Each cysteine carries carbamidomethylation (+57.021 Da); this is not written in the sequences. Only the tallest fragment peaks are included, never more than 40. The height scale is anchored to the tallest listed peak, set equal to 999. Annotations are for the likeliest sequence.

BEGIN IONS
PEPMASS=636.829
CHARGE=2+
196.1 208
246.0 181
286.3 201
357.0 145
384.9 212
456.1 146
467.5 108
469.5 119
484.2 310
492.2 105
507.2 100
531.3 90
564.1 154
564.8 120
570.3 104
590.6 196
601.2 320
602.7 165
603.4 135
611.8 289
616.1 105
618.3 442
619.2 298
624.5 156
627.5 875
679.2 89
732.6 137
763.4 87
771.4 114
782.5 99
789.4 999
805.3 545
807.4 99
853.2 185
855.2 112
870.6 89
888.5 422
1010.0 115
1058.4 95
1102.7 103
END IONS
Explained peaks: 789.4 = y(8), 627.5 = prec-H2O++, 618.3 = y(6), 888.5 = y(9), 484.2 = b(5), 286.3 = b(3), 246.0 = y(2), 771.4 = y(8)-H2O, 1102.7 = y(11), 531.3 = y(5)
Proposed peptide: VADVVGNSDAVAR (high)
Modifications: none
Precursor neutral mass: 1271.643 Da
Order not shown by the fragments: V1-A2, G6-N7, D9-V11, A12-R13

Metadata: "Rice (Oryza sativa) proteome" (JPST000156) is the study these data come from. organism=Oryza sativa. Digested with trypsin. Analysis was carried out on LTQ Orbitrap. Expect fragment mass errors of up to 0.5 m/z.